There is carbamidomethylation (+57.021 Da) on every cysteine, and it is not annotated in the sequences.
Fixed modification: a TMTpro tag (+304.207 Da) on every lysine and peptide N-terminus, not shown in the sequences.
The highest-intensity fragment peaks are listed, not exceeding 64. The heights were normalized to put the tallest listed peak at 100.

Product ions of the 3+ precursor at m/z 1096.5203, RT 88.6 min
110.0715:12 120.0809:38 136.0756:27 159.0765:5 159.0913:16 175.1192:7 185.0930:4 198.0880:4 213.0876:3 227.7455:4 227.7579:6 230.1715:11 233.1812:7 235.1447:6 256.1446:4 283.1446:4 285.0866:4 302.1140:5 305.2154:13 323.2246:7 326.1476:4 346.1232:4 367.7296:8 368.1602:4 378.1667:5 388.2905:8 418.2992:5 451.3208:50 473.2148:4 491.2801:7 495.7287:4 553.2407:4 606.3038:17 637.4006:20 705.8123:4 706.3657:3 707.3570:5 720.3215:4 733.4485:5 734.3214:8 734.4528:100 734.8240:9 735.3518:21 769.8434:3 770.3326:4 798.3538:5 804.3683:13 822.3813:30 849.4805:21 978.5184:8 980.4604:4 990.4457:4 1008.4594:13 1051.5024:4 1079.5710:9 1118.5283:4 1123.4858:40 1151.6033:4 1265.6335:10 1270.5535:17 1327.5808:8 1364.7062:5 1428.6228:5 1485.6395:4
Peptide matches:
1. GEDESWDFGTGAGFYVDATEDPWK | 99%
Molecular formula: C137[13C]14H209N29[15N]4O49
Intensity explained: 77%
Bond coverage: 18 of 23
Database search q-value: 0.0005
From protein: S-formylglutathione hydrolase (ESD, P10768)
Taxon: Homo sapiens
Neutral mass: 3286.539 Da
Peaks accounted for: y1 (451.3208), y2 (637.4006), y3 (734.4528), y3²⁺ (367.7296), y4 (849.4805), y5 (978.5184), y6 (1079.5710), y8 (1265.6335), y9 (1364.7062), b2 (491.2801), b3 (606.3038), b4 (735.3518), b5 (822.3813), b6 (1008.4594), b7 (1123.4858), b8 (1270.5535), b9 (1327.5808), b10 (1428.6228), b11 (1485.6395), b5-H2O (804.3683), b6-H2O (990.4457), a4 (707.3570), a6 (980.4604), GT internal (159.0765), DP-CO internal (185.0930), DP internal (213.0876), WD internal (302.1140), TED internal (346.1232), GFY internal (368.1602), YVD internal (378.1667), imm(F) (120.0809), imm(Y) (136.0756), imm(W) (159.0913), intact tag (305.2154)

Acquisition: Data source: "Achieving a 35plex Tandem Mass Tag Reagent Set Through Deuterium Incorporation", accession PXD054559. Organism(s): Homo sapiens. Conditions of this sample: material: cells. Peptides were generated by digestion with trypsin. The technique used to fragment the peptides was HCD.